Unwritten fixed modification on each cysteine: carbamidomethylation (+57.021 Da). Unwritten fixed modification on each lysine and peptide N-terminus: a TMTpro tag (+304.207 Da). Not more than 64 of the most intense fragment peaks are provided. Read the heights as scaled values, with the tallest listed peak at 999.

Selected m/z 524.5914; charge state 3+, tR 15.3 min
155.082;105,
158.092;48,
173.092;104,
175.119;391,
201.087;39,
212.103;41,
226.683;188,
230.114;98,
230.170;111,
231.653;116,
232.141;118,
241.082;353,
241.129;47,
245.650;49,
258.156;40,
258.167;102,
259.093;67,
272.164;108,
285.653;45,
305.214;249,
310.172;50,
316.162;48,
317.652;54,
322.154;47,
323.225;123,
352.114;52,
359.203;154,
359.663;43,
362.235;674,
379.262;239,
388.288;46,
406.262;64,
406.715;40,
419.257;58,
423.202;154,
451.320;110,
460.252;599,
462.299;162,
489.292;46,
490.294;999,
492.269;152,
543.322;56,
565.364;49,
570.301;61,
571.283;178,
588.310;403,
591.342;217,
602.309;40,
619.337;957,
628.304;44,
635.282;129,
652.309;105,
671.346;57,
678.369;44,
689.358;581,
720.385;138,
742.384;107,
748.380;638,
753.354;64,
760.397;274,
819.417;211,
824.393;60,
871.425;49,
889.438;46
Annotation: AT-H2O internal = 155.08 | y1-NH3 = 158.09 | AT internal = 173.09 | y1 = 175.12 | EA internal = 201.09 | y3 2+ = 212.10 | TQ internal = 230.11 | EE-H2O internal = 241.08 | y2-CH4SO = 258.16 | EE internal = 259.09 | cleaved tag = 305.21 | y5-H2O 2+ = 317.65 | y2 = 322.15 | y3-CH4SO = 359.20 | b1 = 362.24 | y3 = 423.20 | y4-CH4SO = 460.25 | a2 = 462.30 | b2 = 490.29 | y5-CH4SO = 588.31 | a3 = 591.34 | b3-NH3 = 602.31 | b3 = 619.34 | y5-NH3 = 635.28 | y5 = 652.31 | y6-CH4SO = 689.36 | a4 = 720.39 | b4 = 748.38 | y6 = 753.35 | y7-CH4SO = 760.40 | b5 = 819.42 | y7 = 824.39 | y8-CH4SO = 889.44
Assignment: GQEEATQTTM(+15.99)R [very high, 99%]
Modifications: oxidation on M10
Monoisotopic mass: 1570.7582 Da
Explained intensity: 76%
Bonds covered: 9 of 10
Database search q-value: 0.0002
Protein: Xin actin-binding repeat-containing protein 1 (Xirp1, O70373)
Location: 170-180
Observed mass: 1570.752 Da

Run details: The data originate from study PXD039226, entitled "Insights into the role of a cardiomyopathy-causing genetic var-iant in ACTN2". The sample analysed here came from Mus musculus. Sample details: strain: C57BL/6J; material: embryonic heart ventricle; time: embryonic day 15.5; multiplexed genotypes: wild type and homozygous Actn2 p.Met228Thr (6 each). The proteins underwent trypsin digestion. Instrument for these spectra: Q Exactive HF.